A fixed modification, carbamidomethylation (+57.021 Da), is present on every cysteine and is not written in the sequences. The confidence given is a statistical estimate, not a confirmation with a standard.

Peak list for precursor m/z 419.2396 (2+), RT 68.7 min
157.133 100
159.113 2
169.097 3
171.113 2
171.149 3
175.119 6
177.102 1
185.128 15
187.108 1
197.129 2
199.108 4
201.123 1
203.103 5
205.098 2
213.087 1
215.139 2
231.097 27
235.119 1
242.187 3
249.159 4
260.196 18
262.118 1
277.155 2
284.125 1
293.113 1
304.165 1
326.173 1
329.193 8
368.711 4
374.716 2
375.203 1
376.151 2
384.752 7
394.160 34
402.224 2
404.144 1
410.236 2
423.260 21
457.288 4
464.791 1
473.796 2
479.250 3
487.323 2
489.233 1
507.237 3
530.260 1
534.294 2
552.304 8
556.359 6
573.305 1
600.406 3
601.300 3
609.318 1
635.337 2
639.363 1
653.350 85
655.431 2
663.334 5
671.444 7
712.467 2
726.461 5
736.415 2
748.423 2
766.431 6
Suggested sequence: AITEYLK (confidence 99%)
Molecular formula: C39H64N8O12 | Theoretical neutral mass: 836.4644 Da | Mass error: +0.3 ppm | Explained intensity: 75% | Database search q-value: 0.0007
Fragment matches:
260.196  y2
423.260  y3
552.304  y4
653.350  y5
766.431  y6
185.128  b2
242.187  y2-H2O
534.294  y4-H2O
635.337  y5-H2O
748.423  y6-H2O
374.716  y6-H2O(2+)
157.133  a2
410.236  precursor-H2O(2+)
197.129  int IT-H2O
203.103  int TE-CO
213.087  int TE-H2O
215.139  int IT
231.097  int TE
249.159  int YL-CO
277.155  int YL
293.113  int EY
376.151  int TEY-H2O
394.160  int TEY

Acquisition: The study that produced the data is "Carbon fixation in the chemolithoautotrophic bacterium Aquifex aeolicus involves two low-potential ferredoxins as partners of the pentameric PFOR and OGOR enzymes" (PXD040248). Species sampled: Aquifex aeolicus. The sample: strain: VF5; material: cells; medium: SME mineral medium with thiosulfate under H2/CO2; time: late exponential phase; extract: total protein extract (5% SDS), S-Trap digestion. The digesting enzyme was trypsin. The instrument in this experiment was Q Exactive; ions were fragmented by HCD.